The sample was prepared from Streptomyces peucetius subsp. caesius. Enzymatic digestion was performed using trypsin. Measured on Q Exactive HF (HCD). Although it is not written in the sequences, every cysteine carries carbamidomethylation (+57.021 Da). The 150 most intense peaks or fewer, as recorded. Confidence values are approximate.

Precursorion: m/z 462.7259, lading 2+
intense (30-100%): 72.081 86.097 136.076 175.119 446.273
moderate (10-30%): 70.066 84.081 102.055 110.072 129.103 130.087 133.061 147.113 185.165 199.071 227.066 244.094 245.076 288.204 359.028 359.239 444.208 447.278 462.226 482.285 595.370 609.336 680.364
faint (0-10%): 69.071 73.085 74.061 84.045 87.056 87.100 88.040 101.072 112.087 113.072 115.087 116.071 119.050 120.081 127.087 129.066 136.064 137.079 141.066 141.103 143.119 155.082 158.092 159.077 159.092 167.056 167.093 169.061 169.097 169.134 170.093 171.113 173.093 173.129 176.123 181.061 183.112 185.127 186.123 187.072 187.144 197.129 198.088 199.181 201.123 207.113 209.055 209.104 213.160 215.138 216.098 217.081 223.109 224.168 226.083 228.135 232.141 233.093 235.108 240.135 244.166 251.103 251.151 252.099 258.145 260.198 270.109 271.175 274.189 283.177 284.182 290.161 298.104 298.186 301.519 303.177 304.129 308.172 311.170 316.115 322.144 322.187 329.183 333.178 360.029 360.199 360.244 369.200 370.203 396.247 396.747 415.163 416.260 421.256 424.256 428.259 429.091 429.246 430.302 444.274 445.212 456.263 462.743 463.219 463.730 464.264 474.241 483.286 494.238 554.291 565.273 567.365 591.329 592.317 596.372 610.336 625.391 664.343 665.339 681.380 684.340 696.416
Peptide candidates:
- EDAYSALR (0.99)
Modified residues: none | Elemental formula: C39H61N11O15 | Theoretical neutral mass: 923.4349 Da | Explained intensity: 46% | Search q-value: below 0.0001 | Residues whose order the peaks leave open: E1-D2
Explained peaks: 136.076 = Y immonium; 446.273 = y(4); 86.097 = L/I immonium; 175.119 = y(1); 609.336 = y(5); 359.239 = y(3); 227.066 = b(2)-H2O; 102.055 = a(1); 447.278 = y(4) isotope; 245.076 = b(2); 288.204 = y(2); 680.364 = y(6); 207.113 = int. AY-CO; 84.045 = E-H2O immonium; 88.040 = D immonium; 137.079 = Y immonium isotope; 217.081 = a(2); 158.092 = y(1)-NH3; 271.175 = y(2)-NH3; 112.087 = R-NH3 immonium; 298.104 = b(3)-H2O; 159.077 = int. SA; 610.336 = y(5) isotope; 87.100 = L/I immonium isotope; 223.109 = int. YS-CO; 235.108 = int. AY; 187.072 = int. DA; 233.093 = int. YS-H2O; 316.115 = b(3); 428.259 = y(4)-H2O; 360.244 = y(3) isotope; 251.103 = int. YS; 591.329 = y(5)-H2O; 429.246 = y(4)-NH3; 141.066 = int. SA-H2O; 185.127 = int. AL; 176.123 = y(1) isotope; 592.317 = y(5)-NH3